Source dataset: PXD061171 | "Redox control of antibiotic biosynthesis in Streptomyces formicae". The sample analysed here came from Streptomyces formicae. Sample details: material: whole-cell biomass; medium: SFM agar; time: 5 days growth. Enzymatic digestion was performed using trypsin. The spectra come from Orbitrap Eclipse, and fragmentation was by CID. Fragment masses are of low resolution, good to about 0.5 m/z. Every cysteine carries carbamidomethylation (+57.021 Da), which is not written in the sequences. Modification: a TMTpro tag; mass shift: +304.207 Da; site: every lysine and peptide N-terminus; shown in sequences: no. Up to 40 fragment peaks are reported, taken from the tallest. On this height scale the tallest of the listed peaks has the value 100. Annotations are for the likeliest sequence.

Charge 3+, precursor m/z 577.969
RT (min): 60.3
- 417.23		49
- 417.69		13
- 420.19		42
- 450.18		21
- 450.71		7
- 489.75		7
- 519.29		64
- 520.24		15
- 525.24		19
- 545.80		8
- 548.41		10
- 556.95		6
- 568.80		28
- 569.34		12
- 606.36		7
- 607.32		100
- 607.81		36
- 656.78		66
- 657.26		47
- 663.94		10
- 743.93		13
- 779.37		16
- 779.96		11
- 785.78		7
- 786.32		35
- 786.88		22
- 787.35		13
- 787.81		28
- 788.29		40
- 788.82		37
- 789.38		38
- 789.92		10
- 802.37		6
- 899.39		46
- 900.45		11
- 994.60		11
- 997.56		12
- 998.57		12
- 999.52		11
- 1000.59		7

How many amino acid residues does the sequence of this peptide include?
12 residues.

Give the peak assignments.
519.29 → y_4
802.37 → y_7 +PAD
899.39 → y_8 +P
450.18 → y_8²⁺
656.78 → y_11²⁺ +AWR
420.19 → b_1 +D
417.23 → b_4²⁺ +AWR
607.32 → b_8²⁺
663.94 → b_9²⁺ +L
743.93 → b_10²⁺ +C
779.37 → b_11²⁺ +A
520.24 → y_4 iso1
900.45 → y_8 iso1

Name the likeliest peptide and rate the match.
1. DAWRPPADLCAR: very high, 99%

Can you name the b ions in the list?
b1, b4, b8, b9, b10 and b11.

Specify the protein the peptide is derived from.
Ribosomal-protein-alanine acetyltransferase (KY5_3833, A0A291QAW8), residues 159 to 170.